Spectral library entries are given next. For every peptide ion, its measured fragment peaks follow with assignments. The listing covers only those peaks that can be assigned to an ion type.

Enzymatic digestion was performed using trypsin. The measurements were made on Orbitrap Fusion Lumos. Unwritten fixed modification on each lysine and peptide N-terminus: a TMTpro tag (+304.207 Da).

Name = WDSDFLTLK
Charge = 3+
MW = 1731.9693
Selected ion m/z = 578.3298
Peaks
• 120.081 = 31 immonium F
• 187.144 = 7 LT-CO internal
• 215.139 = 4 LT internal
• 282.705 = 3 y2++
• 305.214 = 6 whole tag
• 451.320 = 74 y1
• 491.293 = 9 b1
• 564.404 = 28 y2
• 606.320 = 11 b2
• 647.439 = 2 y3-H2O
• 665.451 = 34 y3
• 693.350 = 5 b3
• 778.532 = 4 y4
• 808.379 = 100 b4
• 927.449 = 10 a5
• 937.437 = 3 b5-H2O
• 955.447 = 40 b5
• 1068.532 = 5 b6
• 1151.567 = 5 b7-H2O
ID confidence: near certain

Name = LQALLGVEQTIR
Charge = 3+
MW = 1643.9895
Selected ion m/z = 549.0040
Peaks
• 175.119 = 9 y1
• 288.203 = 5 y2
• 305.213 = 7 whole tag
• 359.157 = 5 EQT internal
• 389.250 = 10 y3
• 418.297 = 27 b1
• 517.308 = 14 y4
• 546.356 = 53 b2
• 589.397 = 10 a3
• 617.393 = 100 b3
• 646.351 = 32 y5
• 730.478 = 47 b4
• 802.439 = 80 y7
• 843.564 = 5 b5
• 900.586 = 6 b6
• 915.522 = 32 y8
ID confidence: near certain

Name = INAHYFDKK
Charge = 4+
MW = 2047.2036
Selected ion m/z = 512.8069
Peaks
• 110.071 = 71 immonium H
• 273.135 = 5 HY-CO internal
• 301.129 = 3 HY internal
• 305.214 = 14 whole tag
• 370.722 = 25 b4++
• 390.304 = 5 a1
• 418.297 = 17 b1
• 442.315 = 13 y2++
• 451.320 = 20 y1
• 482.617 = 6 y6+++
• 499.830 = 10 y3++
• 532.341 = 46 b2
• 573.362 = 43 y4++
• 575.383 = 18 a3
• 603.379 = 100 b3
• 654.893 = 40 y5++
• 712.442 = 6 a4
• 723.424 = 4 y6++
• 723.924 = 5 y6++ isotope
• 740.438 = 10 b4
ID confidence: near certain